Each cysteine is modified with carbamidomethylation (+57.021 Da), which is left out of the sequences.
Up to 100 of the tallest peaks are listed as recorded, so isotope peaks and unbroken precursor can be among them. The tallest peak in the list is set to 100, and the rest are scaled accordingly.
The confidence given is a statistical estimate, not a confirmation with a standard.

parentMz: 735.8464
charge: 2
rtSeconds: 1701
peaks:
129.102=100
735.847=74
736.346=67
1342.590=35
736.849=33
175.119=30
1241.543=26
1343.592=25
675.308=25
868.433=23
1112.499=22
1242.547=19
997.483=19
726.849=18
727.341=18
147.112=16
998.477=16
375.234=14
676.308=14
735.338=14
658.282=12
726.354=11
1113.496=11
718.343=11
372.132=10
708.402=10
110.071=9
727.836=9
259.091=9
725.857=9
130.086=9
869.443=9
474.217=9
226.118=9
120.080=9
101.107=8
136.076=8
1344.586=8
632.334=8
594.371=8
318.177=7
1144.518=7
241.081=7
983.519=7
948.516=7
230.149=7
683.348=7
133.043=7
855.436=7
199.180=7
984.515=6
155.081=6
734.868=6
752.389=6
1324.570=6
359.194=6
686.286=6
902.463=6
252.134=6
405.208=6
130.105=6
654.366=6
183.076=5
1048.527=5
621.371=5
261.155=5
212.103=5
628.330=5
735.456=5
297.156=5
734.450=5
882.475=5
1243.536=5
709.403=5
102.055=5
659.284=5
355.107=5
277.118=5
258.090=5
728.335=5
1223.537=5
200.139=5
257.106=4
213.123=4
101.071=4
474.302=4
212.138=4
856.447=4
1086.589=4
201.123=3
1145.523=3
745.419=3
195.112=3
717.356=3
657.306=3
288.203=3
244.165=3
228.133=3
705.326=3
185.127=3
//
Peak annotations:
m/z 175.119: y1
m/z 288.203: y2
m/z 375.234: y3
m/z 474.302: y4
m/z 621.371: y5
m/z 708.402: y6
m/z 868.433: y7
m/z 997.483: y8
m/z 1112.499: y9
m/z 1241.543: y10
m/z 1342.590: y11
m/z 230.149: b2
m/z 359.194: b3
m/z 474.217: b4
m/z 1223.537: y10-H2O
m/z 1324.570: y11-H2O
m/z 212.138: b2-H2O
m/z 213.123: b2-NH3
m/z 101.107: a1
m/z 735.847: parent^2
m/z 102.055: imm(E)
m/z 120.080: imm(F)
m/z 133.043: imm(C(cam))
m/z 709.403: y6 iso1
m/z 736.346: parent^2 iso1
m/z 736.849: parent^2 iso2
m/z 869.443: y7 iso1
m/z 1113.496: y9 iso1
m/z 1242.547: y10 iso1
m/z 1343.592: y11 iso1
m/z 1344.586: y11 iso2
Sequence: KTEDECSFVSLR, 0.99
Monoisotopic mass: 1469.6820 Da | Mass error: -2.6 ppm | Explained intensity: 47% | Species: Homo sapiens | Measured neutral mass: 1469.678 Da | Order not shown by the fragments: none

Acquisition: Sampled organism(s): Homo sapiens. Sample details: run type: fraction series; strain: HCCLM3; material: cells; health: hepatocellular carcinoma; method: Q Exactive, data-dependent LC-MS/MS. The peptide ions were fragmented by HCD.